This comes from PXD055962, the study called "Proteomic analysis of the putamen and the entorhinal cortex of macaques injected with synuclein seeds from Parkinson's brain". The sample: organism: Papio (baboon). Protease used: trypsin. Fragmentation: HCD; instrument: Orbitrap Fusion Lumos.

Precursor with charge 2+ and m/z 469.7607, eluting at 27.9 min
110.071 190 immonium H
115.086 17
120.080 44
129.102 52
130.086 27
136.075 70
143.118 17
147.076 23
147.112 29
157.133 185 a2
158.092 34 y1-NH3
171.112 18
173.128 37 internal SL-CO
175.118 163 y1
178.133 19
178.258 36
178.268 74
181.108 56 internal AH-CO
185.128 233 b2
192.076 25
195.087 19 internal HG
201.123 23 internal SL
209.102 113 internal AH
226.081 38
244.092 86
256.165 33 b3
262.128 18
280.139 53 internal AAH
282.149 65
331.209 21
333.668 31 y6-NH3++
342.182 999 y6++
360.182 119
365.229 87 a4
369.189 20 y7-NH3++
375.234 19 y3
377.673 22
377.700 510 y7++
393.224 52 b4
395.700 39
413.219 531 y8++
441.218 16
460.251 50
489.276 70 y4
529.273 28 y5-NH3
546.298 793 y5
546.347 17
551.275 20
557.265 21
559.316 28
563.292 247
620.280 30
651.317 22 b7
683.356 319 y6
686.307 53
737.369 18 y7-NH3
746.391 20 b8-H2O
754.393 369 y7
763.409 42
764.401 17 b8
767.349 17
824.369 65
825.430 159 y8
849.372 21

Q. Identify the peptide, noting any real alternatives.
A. IAAHGNSLR
Certainty: 0.99